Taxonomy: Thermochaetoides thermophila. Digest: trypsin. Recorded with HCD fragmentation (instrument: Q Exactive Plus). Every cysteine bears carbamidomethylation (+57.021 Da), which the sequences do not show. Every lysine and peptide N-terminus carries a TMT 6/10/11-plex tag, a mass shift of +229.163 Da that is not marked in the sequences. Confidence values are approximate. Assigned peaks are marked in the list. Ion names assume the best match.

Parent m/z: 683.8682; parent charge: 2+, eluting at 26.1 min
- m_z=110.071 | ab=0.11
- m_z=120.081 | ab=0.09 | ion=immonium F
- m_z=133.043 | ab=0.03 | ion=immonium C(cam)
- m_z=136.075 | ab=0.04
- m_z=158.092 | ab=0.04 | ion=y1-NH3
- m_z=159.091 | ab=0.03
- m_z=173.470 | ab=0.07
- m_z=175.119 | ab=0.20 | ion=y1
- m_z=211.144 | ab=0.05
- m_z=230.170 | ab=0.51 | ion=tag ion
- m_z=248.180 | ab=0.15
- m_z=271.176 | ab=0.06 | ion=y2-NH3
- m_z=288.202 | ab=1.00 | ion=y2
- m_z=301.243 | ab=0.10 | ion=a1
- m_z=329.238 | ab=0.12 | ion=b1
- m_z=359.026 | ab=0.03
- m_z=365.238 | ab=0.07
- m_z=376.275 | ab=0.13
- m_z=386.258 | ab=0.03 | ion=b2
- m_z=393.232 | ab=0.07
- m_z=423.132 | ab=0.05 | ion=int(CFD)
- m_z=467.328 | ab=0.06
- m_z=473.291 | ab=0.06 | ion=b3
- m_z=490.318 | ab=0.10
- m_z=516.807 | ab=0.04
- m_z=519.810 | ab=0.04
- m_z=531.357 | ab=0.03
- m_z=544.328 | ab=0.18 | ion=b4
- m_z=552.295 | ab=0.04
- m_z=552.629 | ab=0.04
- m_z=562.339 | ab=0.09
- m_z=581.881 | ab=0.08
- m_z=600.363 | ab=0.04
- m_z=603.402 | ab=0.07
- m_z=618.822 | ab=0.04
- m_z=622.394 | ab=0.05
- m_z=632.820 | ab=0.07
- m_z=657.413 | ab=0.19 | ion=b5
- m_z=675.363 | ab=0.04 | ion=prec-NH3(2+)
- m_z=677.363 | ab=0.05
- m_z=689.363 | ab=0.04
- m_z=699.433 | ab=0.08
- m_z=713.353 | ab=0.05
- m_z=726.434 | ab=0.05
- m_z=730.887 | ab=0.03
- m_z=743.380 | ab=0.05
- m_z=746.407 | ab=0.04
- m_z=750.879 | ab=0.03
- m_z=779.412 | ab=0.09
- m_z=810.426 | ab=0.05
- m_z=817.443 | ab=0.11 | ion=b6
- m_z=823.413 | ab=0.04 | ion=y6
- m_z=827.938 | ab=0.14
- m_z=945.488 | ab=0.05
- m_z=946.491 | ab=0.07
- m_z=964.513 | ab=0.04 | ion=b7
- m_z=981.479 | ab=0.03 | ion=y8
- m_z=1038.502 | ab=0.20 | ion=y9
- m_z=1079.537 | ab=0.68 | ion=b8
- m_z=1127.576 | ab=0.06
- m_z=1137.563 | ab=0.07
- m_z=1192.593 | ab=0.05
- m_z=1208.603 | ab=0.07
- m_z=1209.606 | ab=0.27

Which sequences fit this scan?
{"VGSAICFDLR": "99%"}

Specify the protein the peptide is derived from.
Nitrilase-like protein (CTHT_0045700, G0S9F5, Chaetomium thermophilum), residues 119 to 128.

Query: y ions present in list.
y1, y2, y6, y8 and y9.

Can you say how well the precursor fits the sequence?
Against the calculated m/z of 683.8712, the error is -4.3 ppm.

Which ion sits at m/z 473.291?
m/z 473.291 is labelled b3, which refers to the first 3 residues (VGS), charge 1+.